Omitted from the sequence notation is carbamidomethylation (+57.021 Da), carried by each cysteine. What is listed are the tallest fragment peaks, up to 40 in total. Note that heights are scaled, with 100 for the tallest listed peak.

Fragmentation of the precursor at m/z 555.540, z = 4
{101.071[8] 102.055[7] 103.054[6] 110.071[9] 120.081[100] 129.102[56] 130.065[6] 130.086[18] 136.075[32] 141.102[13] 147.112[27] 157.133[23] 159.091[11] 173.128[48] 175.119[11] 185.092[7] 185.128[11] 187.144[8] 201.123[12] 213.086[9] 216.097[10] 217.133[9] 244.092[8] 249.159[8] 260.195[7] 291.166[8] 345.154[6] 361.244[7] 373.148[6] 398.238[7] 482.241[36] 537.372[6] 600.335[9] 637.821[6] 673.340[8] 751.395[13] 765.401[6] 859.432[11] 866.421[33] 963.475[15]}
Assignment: TVENFVALATGEKGYGYKGSK, high, 90%
Modified residues: none
Theoretical neutral mass: 2218.1270 Da
Bond coverage: 7 of 20
Taxon: Homo sapiens
Precursor neutral mass: 2218.131 Da
Residues the ladder does not order: T1-V2, E3-V6, A7-L8, T10-K13, G14-K18, G19-S20
Matched peaks: 147.112 y1, 291.166 y3, 859.432 y8, 637.821 y12 2+, 673.340 y13 2+, 765.401 y15 2+, 201.123 b2, 129.102 y1-H2O, 130.086 y1-NH3, 173.128 a2, 157.133 AL-CO internal, 185.128 AL internal, 216.097 EN-CO internal, 244.092 EN internal, 102.055 E immonium, 120.081 F immonium, 136.075 Y immonium

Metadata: Sample organism: Homo sapiens. Sample details: strain: HUVEC (primary human umbilical vein endothelial cells); material: endothelial cells; treatment: interleukin 1-beta; extract: cytoplasmic fraction; method: Q Exactive, data-dependent acquisition, label-free. Protease: trypsin. Fragmentation = HCD.